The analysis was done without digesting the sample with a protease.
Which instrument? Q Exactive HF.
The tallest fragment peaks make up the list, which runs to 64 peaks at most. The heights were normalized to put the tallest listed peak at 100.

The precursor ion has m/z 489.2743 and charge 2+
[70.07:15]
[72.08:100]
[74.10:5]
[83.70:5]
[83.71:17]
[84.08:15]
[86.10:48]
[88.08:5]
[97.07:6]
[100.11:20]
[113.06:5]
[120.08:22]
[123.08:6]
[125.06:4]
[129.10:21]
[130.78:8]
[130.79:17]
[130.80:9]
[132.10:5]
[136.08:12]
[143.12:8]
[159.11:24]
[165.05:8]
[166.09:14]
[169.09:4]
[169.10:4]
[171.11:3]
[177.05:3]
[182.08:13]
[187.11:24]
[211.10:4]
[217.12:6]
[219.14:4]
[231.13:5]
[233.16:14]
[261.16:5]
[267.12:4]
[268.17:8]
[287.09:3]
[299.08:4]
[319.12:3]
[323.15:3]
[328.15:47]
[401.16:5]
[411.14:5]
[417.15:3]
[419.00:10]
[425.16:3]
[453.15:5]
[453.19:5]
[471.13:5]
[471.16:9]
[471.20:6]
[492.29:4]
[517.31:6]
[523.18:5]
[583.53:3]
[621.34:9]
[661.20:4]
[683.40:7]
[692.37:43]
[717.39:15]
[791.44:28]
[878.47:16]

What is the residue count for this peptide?
A total of 9 residues.

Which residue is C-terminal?
Phenylalanine, symbol F.

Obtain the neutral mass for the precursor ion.
The expression (m/z − 1.00728) × 2 evaluates to 976.534 Da.

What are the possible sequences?
VSVAERVAF 0.99

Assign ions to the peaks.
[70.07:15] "?"
[72.08:100] "Imm-V"
[74.10:5] "?"
[83.70:5] "?"
[83.71:17] "?"
[84.08:15] "?"
[86.10:48] "?"
[88.08:5] "?"
[97.07:6] "?"
[100.11:20] "?"
[113.06:5] "?"
[120.08:22] "Imm-F"
[123.08:6] "?"
[125.06:4] "?"
[129.10:21] "?"
[130.78:8] "?"
[130.79:17] "?"
[130.80:9] "?"
[132.10:5] "?"
[136.08:12] "?"
[143.12:8] "?"
[159.11:24] "a2"
[165.05:8] "?"
[166.09:14] "y1"
[169.09:4] "?"
[169.10:4] "b2-H2O"
[171.11:3] "?"
[177.05:3] "?"
[182.08:13] "?"
[187.11:24] "b2"
[211.10:4] "?"
[217.12:6] "?"
[219.14:4] "?"
[231.13:5] "?"
[233.16:14] "?"
[261.16:5] "?"
[267.12:4] "?"
[268.17:8] "b3-H2O"
[287.09:3] "?"
[299.08:4] "?"
[319.12:3] "?"
[323.15:3] "?"
[328.15:47] "?"
[401.16:5] "?"
[411.14:5] "?"
[417.15:3] "?"
[419.00:10] "?"
[425.16:3] "?"
[453.15:5] "?"
[453.19:5] "?"
[471.13:5] "?"
[471.16:9] "?"
[471.20:6] "?"
[492.29:4] "y4"
[517.31:6] "?"
[523.18:5] "?"
[583.53:3] "?"
[621.34:9] "y5"
[661.20:4] "?"
[683.40:7] "?"
[692.37:43] "y6"
[717.39:15] "?"
[791.44:28] "y7"
[878.47:16] "y8"

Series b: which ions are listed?
b2.